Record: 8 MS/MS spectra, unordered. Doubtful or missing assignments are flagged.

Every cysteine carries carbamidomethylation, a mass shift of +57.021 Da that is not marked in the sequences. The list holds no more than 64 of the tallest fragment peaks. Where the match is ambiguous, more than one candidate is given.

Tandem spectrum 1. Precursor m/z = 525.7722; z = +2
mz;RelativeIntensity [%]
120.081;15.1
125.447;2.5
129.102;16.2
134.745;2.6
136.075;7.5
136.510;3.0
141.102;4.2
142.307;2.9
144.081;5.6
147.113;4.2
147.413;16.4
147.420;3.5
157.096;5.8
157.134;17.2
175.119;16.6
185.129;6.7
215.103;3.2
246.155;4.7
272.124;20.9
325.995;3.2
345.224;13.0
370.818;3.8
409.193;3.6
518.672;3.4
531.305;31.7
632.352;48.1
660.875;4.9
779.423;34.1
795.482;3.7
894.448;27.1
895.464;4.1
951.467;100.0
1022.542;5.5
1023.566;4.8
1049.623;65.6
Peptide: VGDFTWVAR
Assignment confidence: confident, 99%
Competing matches: none close
Theoretical neutral mass: 1049.5294 Da; Mass error: +0.4 ppm; Explained intensity: 65%; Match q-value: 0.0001; Protein match: Crossover junction endonuclease MUS81 (LOC113505847, A0A7E5WUG8)
Peak annotations:
immonium F: 120.081
a2: 129.102
b2: 157.096
y1: 175.119
y2: 246.155
b3: 272.124
y3: 345.224
y4: 531.305
y5: 632.352
y6: 779.423
y7: 894.448
y8: 951.467

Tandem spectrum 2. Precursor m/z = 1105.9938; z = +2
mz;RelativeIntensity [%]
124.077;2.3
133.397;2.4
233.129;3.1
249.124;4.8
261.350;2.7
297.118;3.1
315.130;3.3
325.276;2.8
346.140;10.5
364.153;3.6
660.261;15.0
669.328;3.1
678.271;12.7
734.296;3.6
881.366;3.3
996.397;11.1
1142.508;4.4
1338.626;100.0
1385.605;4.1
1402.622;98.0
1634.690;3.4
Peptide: EFSSSGTIPYTDEQFDM(+15.99)LK
Assignment confidence: tentative, 60%
Competing matches: none close
Peak annotations:
a2: 249.124
b3-H2O: 346.140
b3: 364.153
y5: 669.328
b7-H2O: 678.271
PYTDEQ internal: 734.296
y9: 1142.508
y11-CH4SO: 1338.626
y11-NH3: 1385.605
y11: 1402.622

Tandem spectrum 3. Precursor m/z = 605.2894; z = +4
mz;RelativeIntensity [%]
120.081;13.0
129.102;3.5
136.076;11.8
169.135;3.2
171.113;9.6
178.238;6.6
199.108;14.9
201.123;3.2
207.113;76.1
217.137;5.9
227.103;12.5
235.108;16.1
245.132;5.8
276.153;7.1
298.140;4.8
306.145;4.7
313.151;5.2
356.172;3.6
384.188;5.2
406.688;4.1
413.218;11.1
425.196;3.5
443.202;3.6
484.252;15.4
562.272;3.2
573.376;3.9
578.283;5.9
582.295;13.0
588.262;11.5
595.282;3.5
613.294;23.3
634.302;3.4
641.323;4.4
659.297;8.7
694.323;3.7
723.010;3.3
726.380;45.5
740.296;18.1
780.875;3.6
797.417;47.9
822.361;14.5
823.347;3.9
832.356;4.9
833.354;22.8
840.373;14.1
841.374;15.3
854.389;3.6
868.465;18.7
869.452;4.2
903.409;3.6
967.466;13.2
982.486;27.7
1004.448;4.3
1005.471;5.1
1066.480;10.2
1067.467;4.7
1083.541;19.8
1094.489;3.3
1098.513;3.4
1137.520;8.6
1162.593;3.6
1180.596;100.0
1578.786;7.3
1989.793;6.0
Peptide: SFAFHSYPEATPTNAALEAHEK
Assignment confidence: confident, 99%
Competing matches: none close
Theoretical neutral mass: 2417.1288 Da; Mass error: -0.1 ppm; Explained intensity: 76%; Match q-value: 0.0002; Protein match: Angiogenic factor with G patch and FHA domains 1 (LOC113504240, A0A7E5WPY7)
Peak annotations:
immonium F: 120.081
y1-H2O: 129.102
immonium Y: 136.076
TP-CO internal: 171.113
TP internal: 199.108
y3++: 207.113
PE internal: 227.103
b2: 235.108
y2: 276.153
y5-H2O++: 298.140
b3: 306.145
PTN internal: 313.151
AFH internal: 356.172
PTNA internal: 384.188
y3: 413.218
AFHS internal: 443.202
y4: 484.252
y11-NH3++: 582.295
y5-H2O: 595.282
y5: 613.294
y12++: 641.323
b6-H2O: 659.297
y6: 726.380
y15-H2O++: 780.875
y7: 797.417
b7-H2O: 822.361
b7: 840.373
y8: 868.465
y9: 982.486
b9: 1066.480
y10: 1083.541
b10: 1137.520
y11-H2O: 1162.593
y11: 1180.596
y15: 1578.786

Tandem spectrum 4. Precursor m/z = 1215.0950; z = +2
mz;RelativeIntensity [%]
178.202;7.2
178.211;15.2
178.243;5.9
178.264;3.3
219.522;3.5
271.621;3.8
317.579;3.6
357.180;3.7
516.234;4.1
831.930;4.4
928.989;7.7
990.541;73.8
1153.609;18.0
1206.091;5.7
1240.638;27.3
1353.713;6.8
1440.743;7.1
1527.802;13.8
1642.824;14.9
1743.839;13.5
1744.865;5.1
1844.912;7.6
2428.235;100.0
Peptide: LDTGPTTTDSSLSYPQYLNTVR
Assignment confidence: fairly confident, 90%
Competing matches: none close
Theoretical neutral mass: 2428.1758 Da; Mass error: -0.1 ppm; Explained intensity: 55%; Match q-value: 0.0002; Protein match: Mediator of RNA polymerase II transcription subunit 29 (LOC113499686, A0A7E5W6A8)
Peak annotations:
TGPT internal: 357.180
PTTTD internal: 516.234
y8: 990.541
y9: 1153.609
prec-H2O++: 1206.091
y10: 1240.638
y11: 1353.713
y12: 1440.743
y13: 1527.802
y14: 1642.824
y15: 1743.839
y16: 1844.912

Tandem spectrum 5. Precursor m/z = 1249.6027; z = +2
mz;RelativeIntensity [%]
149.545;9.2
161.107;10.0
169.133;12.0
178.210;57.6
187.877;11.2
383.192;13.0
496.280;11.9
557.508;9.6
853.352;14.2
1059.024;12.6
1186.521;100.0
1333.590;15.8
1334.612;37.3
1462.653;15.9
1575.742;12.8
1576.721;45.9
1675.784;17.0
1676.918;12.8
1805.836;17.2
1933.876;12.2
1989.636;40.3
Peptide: ADPVLAQEVLEFPVHSQSECSR
Assignment confidence: fairly confident, 90%
Competing matches: none close
Theoretical neutral mass: 2497.1907 Da; Mass error: +0.0 ppm; Explained intensity: 38%; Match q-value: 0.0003
Peak annotations:
b4: 383.192
b5: 496.280
y7: 853.352
y10: 1186.521
y11: 1333.590
y12: 1462.653
y13: 1575.742

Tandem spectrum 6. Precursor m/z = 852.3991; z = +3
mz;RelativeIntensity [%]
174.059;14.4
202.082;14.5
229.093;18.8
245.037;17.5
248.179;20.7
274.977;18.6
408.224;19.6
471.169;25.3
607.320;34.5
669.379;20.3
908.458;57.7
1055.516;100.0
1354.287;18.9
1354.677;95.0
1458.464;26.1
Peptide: (+42.01)-MNNSAANSAAQVGEIFTEAGAAFNK
Assignment confidence: fairly confident, 90%
Competing matches: none close
Theoretical neutral mass: 2554.1758 Da; Mass error: -0.1 ppm; Explained intensity: 76%; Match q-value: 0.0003; Protein match: Uncharacterized protein LOC113506959 (LOC113506959, A0A7E5WZF2)
Peak annotations:
b1: 174.059
NS internal: 202.082
NN internal: 229.093
y3: 408.224
b4-H2O: 471.169
y6: 607.320
y9: 908.458
y10: 1055.516
y13: 1354.677

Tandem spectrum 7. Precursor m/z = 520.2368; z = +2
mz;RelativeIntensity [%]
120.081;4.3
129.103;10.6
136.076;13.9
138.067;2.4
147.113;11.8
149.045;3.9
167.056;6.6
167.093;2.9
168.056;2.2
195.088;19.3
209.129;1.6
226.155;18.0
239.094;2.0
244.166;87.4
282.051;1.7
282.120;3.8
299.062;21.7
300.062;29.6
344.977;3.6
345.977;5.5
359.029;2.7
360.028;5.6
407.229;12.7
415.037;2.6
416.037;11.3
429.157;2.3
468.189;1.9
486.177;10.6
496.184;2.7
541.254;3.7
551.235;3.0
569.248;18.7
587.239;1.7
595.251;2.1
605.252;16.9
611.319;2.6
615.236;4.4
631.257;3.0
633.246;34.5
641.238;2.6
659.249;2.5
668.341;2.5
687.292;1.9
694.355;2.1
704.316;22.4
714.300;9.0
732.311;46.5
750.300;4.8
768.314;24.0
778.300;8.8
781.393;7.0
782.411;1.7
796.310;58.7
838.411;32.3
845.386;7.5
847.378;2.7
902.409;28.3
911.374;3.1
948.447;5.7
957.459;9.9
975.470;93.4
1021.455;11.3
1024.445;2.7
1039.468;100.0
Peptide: HGSM(+15.99)GFYPK
Assignment confidence: confident, 99%
Competing matches: none close
Theoretical neutral mass: 1038.4593 Da; Mass error: -0.2 ppm; Explained intensity: 67%; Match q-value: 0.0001
Peak annotations:
immonium F: 120.081
y1-H2O: 129.103
immonium Y: 136.076
y1: 147.113
a2: 167.093
b2: 195.088
y2-H2O: 226.155
y2: 244.166
b3: 282.120
y3: 407.229
b4: 429.157
b5: 486.177
b6-CH4SO: 569.248
a6: 605.252
y5: 611.319
b6-H2O: 615.236
b6: 633.246
y6-CH4SO: 694.355
b7-CH4SO: 732.311
a7: 768.314
b7-H2O: 778.300
y7-CH4SO: 781.393
b7: 796.310
y8-CH4SO: 838.411
y7: 845.386
y8: 902.409
prec: 1039.468

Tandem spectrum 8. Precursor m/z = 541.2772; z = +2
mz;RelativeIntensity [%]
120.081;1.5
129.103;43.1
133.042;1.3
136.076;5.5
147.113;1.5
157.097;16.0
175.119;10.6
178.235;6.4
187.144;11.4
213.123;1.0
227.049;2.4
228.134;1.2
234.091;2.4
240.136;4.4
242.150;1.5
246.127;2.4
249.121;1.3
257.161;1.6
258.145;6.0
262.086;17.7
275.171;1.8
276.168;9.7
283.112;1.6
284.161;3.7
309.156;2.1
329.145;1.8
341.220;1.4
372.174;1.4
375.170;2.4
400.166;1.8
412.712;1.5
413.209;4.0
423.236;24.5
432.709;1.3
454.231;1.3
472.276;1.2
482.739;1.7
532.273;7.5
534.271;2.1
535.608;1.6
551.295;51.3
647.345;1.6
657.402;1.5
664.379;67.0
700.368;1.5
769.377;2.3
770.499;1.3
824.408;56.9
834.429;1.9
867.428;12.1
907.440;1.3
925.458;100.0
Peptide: GVTCLQFTR
Assignment confidence: confident, 99%
Competing matches: none close
Theoretical neutral mass: 1080.5386 Da; Mass error: +1.1 ppm; Explained intensity: 84%; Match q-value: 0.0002; Protein match: WD40 repeat-containing protein SMU1 (LOC118270110, A0A9R0D673)
Peak annotations:
immonium F: 120.081
a2: 129.103
immonium C(cam): 133.042
b2: 157.097
y1: 175.119
TC-CO internal: 234.091
b3-H2O: 240.136
LQ internal: 242.150
b3: 258.145
TC internal: 262.086
y2: 276.168
TCL internal: 375.170
b4-H2O: 400.166
y6++: 412.712
y3: 423.236
y7-H2O++: 454.231
prec-H2O++: 532.273
y4-NH3: 534.271
y4: 551.295
y5: 664.379
y6: 824.408
b8: 907.440
y7: 925.458

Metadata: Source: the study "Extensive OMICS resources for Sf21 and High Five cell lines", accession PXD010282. The study's record names Spodoptera frugiperda and Trichoplusia ni. The digestion used trypsin. Processing: isotope clusters collapsed and converted to charge 1; other peaks left as measured.